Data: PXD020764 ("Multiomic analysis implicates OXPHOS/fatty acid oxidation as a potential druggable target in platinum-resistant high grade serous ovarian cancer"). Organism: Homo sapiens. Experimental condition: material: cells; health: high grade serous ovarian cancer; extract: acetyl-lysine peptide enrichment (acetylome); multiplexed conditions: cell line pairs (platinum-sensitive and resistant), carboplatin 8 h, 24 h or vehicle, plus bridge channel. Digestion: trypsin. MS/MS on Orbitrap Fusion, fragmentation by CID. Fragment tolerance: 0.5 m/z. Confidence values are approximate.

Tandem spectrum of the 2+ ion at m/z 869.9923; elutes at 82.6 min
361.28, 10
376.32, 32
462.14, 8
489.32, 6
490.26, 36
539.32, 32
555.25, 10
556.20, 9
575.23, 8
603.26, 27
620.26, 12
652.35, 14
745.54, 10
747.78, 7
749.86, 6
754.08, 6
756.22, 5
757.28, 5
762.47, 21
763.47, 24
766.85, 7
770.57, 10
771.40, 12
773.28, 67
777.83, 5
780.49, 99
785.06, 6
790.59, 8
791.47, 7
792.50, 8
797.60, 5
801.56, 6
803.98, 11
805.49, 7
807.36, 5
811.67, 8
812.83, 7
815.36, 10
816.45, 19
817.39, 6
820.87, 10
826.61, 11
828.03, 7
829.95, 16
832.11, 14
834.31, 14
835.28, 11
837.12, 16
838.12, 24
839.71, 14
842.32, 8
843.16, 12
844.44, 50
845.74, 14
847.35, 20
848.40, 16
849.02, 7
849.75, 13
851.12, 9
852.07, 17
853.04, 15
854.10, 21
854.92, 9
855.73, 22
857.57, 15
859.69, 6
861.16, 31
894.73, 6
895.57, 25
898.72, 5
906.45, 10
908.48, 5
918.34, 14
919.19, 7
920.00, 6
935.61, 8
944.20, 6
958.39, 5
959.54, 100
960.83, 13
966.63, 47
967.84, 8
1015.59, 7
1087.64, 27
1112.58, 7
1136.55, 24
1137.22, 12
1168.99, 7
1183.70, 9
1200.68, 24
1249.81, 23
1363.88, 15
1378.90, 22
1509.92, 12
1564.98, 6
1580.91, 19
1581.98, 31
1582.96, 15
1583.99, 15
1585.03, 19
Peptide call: (tmt)-MELK(ac)ADQLYK(tmt), 99%
Precursor error: -2.3 ppm; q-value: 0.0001; Residues whose order the peaks leave open: none
Labelled peaks:
ion	m/z
y1 +K(tmt)	376.32
y2 +Y	539.32
y3 +L	652.35
y4 +Q	780.49
y5 +D	895.57
y6 +A	966.63
y7 +K(ac)	1136.55
y8 +L	1249.81
y9 +E	1378.90
b1 +(tmt)-M	361.28
b2 +E	490.26
b3 +L	603.26
b4 +K(ac)	773.28
b5 +A	844.44
b6 +D	959.54
b7 +Q	1087.64
b8 +L	1200.68
b9 +Y	1363.88
y4-H2O	762.47
y4-NH3	763.47
b8-NH3	1183.70
a3	575.23
a4	745.54
precursor-H2O^2	861.16